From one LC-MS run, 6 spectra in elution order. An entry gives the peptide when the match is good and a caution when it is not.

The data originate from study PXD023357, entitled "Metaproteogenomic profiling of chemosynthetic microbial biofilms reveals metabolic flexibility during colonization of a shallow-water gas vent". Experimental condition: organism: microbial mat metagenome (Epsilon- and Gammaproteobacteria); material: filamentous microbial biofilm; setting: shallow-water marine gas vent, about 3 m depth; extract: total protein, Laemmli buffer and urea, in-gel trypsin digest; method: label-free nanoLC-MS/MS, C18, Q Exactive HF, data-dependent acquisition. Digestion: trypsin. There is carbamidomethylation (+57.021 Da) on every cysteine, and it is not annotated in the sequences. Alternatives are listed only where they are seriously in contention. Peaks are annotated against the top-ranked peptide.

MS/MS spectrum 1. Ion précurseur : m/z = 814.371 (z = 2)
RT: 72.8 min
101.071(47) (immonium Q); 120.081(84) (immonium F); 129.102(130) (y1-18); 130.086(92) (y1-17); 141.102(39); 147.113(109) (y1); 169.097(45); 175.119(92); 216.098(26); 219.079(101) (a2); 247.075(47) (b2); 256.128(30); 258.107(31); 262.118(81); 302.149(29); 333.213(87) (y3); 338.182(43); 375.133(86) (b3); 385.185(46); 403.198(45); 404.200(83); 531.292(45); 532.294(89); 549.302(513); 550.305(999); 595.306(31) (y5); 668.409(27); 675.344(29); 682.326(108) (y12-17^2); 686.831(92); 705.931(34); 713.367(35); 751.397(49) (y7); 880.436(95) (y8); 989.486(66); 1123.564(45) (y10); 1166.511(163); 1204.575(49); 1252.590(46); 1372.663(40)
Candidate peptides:
1) DMQEDKEGVFDSVK as its M+1 isotope | secure, 99%
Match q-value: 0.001 | Observed mass: 1626.727 Da (M+1 peak)

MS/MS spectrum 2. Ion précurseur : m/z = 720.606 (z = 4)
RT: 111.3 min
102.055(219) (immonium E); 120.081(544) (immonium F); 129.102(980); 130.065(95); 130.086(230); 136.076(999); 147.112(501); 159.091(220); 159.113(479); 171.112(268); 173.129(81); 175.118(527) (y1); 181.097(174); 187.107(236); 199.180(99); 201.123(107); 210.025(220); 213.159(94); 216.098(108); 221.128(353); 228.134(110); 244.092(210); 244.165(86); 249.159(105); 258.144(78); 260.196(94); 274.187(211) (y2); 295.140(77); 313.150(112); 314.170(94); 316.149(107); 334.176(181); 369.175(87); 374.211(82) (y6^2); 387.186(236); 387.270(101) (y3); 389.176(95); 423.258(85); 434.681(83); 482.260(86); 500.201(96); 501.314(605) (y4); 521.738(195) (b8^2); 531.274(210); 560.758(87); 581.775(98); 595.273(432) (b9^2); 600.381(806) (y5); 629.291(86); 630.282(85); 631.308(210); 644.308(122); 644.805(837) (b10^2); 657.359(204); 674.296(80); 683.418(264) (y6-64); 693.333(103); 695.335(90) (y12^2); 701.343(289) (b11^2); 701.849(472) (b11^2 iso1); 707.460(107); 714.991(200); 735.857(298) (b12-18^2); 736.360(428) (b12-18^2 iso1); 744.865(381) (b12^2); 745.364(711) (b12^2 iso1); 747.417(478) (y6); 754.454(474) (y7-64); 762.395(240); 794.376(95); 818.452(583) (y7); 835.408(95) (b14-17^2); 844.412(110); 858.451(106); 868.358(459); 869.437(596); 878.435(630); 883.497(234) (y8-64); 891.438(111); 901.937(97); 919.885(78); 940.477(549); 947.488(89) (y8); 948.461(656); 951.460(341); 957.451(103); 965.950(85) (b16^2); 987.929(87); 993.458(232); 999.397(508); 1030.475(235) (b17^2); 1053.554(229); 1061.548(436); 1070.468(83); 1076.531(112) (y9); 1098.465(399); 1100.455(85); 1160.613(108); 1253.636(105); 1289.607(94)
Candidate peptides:
1) FKDRHENDFVLSPTN(+0.98)EEAM(+15.99)VNLVR as its M+2 isotope | probable, 90%
Observed mass: 2878.395 Da (M+2 peak)

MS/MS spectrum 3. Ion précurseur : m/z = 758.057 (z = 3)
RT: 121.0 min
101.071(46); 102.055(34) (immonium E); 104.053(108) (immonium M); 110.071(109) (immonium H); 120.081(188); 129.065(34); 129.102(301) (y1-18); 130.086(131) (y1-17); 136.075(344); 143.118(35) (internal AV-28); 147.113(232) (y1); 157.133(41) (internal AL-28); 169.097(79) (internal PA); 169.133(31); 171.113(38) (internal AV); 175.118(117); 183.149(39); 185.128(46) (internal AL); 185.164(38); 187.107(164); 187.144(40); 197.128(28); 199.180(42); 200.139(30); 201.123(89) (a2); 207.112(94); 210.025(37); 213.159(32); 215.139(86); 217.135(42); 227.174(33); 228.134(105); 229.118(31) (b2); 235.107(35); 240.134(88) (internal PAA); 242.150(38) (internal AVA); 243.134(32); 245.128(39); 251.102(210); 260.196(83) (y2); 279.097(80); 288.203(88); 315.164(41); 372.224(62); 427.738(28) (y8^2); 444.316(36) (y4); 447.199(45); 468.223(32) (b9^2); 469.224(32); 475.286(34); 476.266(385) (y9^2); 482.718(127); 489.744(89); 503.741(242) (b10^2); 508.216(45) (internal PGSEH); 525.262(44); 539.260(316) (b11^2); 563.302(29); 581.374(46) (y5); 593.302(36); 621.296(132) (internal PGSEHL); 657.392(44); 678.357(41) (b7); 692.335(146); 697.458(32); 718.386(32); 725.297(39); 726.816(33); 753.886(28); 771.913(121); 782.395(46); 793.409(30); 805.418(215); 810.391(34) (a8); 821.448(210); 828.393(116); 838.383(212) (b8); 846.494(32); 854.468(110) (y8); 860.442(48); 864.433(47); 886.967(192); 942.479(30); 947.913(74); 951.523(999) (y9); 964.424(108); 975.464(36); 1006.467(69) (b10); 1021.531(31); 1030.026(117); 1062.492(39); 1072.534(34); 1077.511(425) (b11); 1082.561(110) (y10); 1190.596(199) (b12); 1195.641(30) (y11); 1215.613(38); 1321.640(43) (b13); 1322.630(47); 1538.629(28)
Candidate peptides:
1) IN(+0.98)AVAHACPAALMPGSEHLALK | probable, 90%
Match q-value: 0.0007 | Observed mass: 2271.149 Da

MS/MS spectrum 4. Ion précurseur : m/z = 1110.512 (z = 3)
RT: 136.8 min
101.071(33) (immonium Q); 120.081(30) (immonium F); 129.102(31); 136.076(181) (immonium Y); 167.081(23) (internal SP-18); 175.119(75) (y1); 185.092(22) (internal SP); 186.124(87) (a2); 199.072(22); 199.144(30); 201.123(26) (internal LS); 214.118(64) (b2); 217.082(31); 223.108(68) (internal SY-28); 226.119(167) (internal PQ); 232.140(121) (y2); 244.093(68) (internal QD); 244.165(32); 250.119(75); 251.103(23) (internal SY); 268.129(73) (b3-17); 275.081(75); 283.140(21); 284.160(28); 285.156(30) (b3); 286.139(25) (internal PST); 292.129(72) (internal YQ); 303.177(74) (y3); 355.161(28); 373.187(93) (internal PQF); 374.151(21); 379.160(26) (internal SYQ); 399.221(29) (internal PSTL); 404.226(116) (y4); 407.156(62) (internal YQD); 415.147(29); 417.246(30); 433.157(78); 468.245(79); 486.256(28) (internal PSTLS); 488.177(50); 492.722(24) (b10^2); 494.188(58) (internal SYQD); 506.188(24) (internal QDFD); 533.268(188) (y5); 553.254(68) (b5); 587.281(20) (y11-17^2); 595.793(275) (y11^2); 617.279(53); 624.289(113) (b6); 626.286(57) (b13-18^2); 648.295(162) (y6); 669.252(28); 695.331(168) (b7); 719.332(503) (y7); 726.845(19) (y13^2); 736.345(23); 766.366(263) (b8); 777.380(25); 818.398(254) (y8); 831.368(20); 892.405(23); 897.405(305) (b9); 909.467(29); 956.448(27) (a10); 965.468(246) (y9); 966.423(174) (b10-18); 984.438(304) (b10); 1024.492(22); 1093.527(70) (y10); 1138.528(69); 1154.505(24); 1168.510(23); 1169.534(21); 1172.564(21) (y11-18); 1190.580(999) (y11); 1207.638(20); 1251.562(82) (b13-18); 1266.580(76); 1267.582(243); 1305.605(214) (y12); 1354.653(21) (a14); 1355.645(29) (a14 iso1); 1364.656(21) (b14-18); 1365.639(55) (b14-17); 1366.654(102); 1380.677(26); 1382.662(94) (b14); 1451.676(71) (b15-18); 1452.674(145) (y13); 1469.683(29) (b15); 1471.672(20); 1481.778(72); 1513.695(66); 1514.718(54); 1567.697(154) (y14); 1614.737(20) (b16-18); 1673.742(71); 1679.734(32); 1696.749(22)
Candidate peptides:
1) NVAMHAAAMSPSTLSYQDFDPQFVADETAGR as its M+2 isotope | probable, 90%
Observed mass: 3328.514 Da (M+2 peak)

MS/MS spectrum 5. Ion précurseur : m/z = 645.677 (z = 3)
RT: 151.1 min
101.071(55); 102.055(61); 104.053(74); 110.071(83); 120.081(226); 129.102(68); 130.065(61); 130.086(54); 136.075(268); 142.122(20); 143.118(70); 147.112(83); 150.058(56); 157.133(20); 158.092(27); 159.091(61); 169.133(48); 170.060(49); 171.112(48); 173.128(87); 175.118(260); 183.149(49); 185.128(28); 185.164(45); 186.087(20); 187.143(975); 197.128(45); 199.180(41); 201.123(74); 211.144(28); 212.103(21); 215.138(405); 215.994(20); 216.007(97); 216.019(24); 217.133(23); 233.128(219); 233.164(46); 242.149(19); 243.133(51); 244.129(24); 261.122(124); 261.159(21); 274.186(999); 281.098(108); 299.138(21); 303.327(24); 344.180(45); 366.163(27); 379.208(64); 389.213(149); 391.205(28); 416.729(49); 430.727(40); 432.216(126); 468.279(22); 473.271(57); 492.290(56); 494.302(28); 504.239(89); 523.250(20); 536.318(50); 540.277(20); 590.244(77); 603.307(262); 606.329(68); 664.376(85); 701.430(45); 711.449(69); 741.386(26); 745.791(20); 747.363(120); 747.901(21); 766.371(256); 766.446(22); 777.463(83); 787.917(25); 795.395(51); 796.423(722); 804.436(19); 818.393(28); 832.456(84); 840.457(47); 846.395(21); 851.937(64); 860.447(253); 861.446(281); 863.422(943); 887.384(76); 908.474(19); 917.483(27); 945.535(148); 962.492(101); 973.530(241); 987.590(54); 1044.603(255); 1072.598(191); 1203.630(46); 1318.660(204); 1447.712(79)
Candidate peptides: none found
Observed mass: 1934.009 Da

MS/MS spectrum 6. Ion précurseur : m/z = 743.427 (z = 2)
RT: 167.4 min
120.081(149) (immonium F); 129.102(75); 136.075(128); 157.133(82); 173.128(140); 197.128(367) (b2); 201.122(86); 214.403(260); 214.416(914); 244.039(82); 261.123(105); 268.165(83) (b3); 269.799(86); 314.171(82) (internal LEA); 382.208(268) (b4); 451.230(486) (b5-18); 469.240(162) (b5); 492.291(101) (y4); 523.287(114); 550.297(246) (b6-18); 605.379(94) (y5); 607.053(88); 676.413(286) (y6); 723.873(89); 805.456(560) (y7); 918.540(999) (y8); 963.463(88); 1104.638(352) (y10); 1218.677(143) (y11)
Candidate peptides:
1) (+26.02)-LGANSVLEALLFGR | probable, 90%
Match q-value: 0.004 | Observed mass: 1484.839 Da